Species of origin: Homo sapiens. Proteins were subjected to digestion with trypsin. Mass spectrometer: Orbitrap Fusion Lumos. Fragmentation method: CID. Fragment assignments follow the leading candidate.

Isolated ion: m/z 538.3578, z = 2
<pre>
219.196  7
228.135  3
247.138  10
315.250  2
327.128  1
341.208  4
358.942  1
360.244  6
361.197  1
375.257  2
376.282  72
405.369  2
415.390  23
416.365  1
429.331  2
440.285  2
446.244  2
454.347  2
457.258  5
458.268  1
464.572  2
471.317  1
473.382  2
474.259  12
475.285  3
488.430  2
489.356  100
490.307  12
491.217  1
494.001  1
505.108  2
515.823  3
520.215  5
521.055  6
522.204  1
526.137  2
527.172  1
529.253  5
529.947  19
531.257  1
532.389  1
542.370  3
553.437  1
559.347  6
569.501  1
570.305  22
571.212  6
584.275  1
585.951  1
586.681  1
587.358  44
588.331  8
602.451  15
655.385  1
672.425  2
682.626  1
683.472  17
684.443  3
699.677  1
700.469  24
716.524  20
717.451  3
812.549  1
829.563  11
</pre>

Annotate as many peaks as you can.
376.282 [y1 +K[+229.1629]], 489.356 [y2 +I], 602.451 [y3 +L], 829.563 [y5 +LN], 247.138 [b2 +FV], 474.259 [b4 +LN], 587.358 [b5 +L], 812.549 [y5-NH3], 457.258 [b4-NH3], 570.305 [b5-NH3], 228.135 [internal-LN], 440.285 [internal-VLNL], 458.268 [b4-NH3 iso1]

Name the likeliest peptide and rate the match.
  FVLNLIK[+229.1629]	98%

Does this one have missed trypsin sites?
No missed cleavages.

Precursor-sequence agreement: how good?
The calculated m/z is 538.3575, so the error is +0.6 ppm.

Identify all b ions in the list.
b2, b4 and b5.